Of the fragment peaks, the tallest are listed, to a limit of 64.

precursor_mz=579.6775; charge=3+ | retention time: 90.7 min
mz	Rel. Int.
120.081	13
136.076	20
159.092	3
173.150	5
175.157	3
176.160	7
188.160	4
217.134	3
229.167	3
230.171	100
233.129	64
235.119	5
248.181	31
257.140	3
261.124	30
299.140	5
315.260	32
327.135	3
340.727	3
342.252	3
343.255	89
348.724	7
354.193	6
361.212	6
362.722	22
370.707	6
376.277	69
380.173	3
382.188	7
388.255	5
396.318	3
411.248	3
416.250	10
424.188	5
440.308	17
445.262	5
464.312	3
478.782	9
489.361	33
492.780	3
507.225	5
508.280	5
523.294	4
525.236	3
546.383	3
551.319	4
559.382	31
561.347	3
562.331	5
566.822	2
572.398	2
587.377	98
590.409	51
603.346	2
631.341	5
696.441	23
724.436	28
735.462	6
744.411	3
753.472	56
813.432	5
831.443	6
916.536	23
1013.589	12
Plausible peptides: {"[+229.1629]-IPFHPYYTIK[+229.1629]": 0.99}
PTMs: a TMT 6/10/11-plex tag on the N-terminus and a TMT 6/10/11-plex tag on K10
Chemical formula: C81[13C]8H131N15[15N]2O18
Monoisotopic mass: 1736.0067 Da
Precursor mass error: +2.3 ppm
Intensity explained: 83%
Observed mass: 1736.011 Da
Order taken from the database: none
Annotation: 120.081: immonium F, 136.076: immonium Y, 230.171: tag ion, 233.129: internal PY-28, 235.119: internal HP, 261.124: internal PY, 299.140: internal YY-28, 315.260: a1, 327.135: internal YY, 343.255: b1, 362.722: b4^2, 376.277: y1, 382.188: internal PFH, 411.248: b5^2, 424.188: internal PYY, 440.308: b2, 489.361: y2, 492.780: b6^2, 525.236: internal PYYT, 559.382: a3, 566.822: y7-18^2, 572.398: y3-18, 587.377: b3, 590.409: y3, 696.441: a4, 724.436: b4, 735.462: y4-18, 753.472: y4, 916.536: y5, 1013.589: y6

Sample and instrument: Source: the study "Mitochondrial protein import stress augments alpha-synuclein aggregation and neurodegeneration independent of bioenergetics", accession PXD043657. The sample comes from Mus musculus. The sample: material: spinal cord, Triton X-100 insoluble fraction; extract: 0.5% Triton X-100 insoluble fraction. Proteolytic enzyme: trypsin. Recorded on Orbitrap Fusion Lumos.